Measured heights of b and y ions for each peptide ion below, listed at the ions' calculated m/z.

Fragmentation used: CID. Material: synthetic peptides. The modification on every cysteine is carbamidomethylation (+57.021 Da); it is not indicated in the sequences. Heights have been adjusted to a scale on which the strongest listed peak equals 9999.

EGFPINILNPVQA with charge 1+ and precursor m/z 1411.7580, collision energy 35
[528.278] 1800 "y5"
[544.277] 400 "b5"
[641.362] 1600 "y6"
[658.320] 200 "b6"
[754.446] 2400 "y7"
[771.404] 2400 "b7"
[868.489] 3300 "y8"
[884.488] 3200 "b8"
[981.573] 9999 "y9"
[998.531] 6899 "b9"
[1078.625] 6098 "y10"
[1095.583] 1000 "b10"
[1194.652] 5297 "b11"
[1225.694] 1700 "y11"
[1322.710] 9901 "b12"

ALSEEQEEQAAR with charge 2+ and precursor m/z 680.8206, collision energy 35
[246.156] 2199 "y2"
[272.160] 600 "b3"
[317.193] 2700 "y3"
[352.172] 100 "y6++"
[401.203] 600 "b4"
[416.201] 100 "y7++"
[445.252] 3701 "y4"
[480.723] 800 "y8++"
[530.246] 1700 "b5"
[545.244] 300 "y9++"
[574.294] 5000 "y5"
[588.760] 9999 "y10++"
[645.302] 1100 "y11++"
[658.304] 2600 "b6"
[703.337] 4599 "y6"
[787.347] 1800 "b7"
[831.396] 5400 "y7"
[916.389] 1600 "b8"
[960.438] 3601 "y8"
[1044.448] 1700 "b9"
[1089.481] 1100 "y9"
[1115.485] 1600 "b10"
[1176.513] 3000 "y10"
[1186.522] 2700 "b11"

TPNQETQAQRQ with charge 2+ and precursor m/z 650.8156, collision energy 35
[199.108] 196 "b2"
[303.178] 3137 "y2"
[313.151] 588 "b3"
[431.236] 3725 "y3"
[441.209] 2942 "b4"
[494.744] 1177 "y8++"
[502.273] 6469 "y4"
[551.765] 784 "y9++"
[570.252] 9413 "b5"
[577.781] 9999 "b10++"
[600.292] 8432 "y10++"
[630.332] 3332 "y5"
[671.299] 588 "b6"
[731.379] 9999 "y6"
[860.422] 9018 "y7"
[870.395] 1177 "b8"
[988.481] 3137 "y8"
[998.454] 392 "b9"
[1102.524] 3137 "y9"
[1154.555] 1372 "b10"

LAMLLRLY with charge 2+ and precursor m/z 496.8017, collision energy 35
[182.081] 4624 "y1"
[185.128] 3764 "b2"
[282.679] 430 "y4++"
[295.165] 3654 "y2"
[316.169] 3547 "b3"
[349.723] 752 "b6++"
[404.741] 9140 "y6++"
[406.265] 2795 "b7++"
[429.253] 4301 "b4"
[451.266] 5805 "y3"
[542.337] 2688 "b5"
[564.350] 9999 "y4"
[677.434] 4301 "y5"
[698.438] 4516 "b6"
[808.475] 9784 "y6"
[811.522] 7416 "b7"
[879.512] 752 "y7"

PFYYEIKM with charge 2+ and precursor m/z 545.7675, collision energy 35
[245.128] 4167 "b2"
[278.153] 1666 "y2"
[342.175] 208 "y5++"
[391.237] 3542 "y3"
[408.192] 2917 "b3"
[423.707] 417 "y6++"
[471.242] 2500 "b7++"
[497.241] 1042 "y7++"
[520.280] 1459 "y4"
[571.255] 833 "b4"
[683.343] 3750 "y5"
[700.298] 5000 "b5"
[813.382] 7084 "b6"
[846.407] 9999 "y6"
[941.477] 1666 "b7"
[993.475] 1875 "y7"